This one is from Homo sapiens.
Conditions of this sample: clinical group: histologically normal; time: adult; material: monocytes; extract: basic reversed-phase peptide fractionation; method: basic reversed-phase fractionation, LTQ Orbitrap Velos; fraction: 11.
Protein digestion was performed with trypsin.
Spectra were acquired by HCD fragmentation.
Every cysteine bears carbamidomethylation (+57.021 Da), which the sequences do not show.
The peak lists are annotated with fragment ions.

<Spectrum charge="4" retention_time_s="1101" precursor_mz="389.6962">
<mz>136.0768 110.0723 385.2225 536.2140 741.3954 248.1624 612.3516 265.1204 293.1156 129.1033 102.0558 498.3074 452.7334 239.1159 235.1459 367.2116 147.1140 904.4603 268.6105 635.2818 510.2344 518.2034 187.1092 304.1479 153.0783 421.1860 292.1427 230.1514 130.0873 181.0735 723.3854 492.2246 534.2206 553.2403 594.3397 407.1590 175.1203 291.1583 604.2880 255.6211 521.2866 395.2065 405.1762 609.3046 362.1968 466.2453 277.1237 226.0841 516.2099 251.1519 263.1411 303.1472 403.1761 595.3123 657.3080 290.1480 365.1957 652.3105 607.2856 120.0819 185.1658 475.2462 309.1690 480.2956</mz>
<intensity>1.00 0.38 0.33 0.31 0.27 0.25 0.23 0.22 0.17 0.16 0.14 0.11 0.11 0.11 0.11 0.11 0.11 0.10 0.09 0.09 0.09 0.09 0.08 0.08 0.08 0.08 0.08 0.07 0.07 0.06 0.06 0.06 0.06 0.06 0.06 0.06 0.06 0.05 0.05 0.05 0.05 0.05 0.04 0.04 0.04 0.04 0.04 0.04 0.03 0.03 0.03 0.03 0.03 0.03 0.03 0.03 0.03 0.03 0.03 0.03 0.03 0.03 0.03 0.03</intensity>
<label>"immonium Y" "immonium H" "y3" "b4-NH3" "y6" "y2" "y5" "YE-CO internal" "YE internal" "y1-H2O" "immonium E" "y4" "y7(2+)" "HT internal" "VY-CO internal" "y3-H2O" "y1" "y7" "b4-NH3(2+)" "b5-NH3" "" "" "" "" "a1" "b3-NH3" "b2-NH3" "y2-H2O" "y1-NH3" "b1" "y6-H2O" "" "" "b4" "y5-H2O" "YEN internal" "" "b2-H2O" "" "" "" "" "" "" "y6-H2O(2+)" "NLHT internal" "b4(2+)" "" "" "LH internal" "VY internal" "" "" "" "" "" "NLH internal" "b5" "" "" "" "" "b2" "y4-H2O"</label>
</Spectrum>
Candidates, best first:
#1 (carb)-HKEDVYENLHTK: 0.90
Modified residues: carbamylation on the N-terminus
Chemical formula: C67H102N20O23
Monoisotopic mass: 1554.7427 Da
Matched intensity: 83%
Source protein: Tyrosine-protein phosphatase non-receptor type 6 (PTPN6, P29350)
Residues: 559-570
Taxon: Homo sapiens